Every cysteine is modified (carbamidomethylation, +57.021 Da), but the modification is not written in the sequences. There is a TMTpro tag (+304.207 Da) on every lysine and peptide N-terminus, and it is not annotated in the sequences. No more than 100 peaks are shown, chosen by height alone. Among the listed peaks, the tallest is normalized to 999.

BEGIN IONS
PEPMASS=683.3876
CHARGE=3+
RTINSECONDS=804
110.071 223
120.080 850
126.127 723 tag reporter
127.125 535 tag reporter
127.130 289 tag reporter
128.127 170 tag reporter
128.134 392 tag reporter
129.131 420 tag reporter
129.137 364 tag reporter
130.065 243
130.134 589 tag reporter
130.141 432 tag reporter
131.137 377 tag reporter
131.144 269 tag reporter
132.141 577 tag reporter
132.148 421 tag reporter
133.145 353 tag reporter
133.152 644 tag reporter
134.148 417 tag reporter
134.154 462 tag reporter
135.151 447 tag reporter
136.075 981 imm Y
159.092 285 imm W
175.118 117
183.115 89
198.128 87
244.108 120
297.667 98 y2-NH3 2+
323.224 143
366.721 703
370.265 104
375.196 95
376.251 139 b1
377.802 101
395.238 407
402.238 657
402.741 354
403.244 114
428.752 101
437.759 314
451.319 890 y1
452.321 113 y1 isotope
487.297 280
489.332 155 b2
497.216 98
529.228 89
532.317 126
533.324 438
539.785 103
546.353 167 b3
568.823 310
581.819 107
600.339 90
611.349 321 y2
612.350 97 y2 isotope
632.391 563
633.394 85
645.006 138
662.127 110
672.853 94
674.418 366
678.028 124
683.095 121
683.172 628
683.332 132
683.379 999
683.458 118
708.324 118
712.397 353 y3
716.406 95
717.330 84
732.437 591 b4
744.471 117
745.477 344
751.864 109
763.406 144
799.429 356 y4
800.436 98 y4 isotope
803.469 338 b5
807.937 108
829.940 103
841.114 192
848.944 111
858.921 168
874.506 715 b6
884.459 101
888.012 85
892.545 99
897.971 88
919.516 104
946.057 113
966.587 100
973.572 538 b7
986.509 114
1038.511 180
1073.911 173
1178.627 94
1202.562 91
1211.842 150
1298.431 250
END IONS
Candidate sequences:
  ALGWAAVYLSTCK, 0.99
Share of listed intensity explained: 51%
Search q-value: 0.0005
Protein: Tapasin (TAPBP, O15533)
Residues: 429-441
Protein's organism: Homo sapiens
Precursor neutral mass: 2047.141 Da

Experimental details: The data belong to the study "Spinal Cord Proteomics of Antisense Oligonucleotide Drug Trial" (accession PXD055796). Biological source: Homo sapiens. Conditions of this sample: run type: fraction series; material: spinal cord tissue; extract: high-pH reversed-phase peptide fraction; fraction: 49. Digestion enzyme: trypsin. Acquired on Orbitrap Astral with HCD.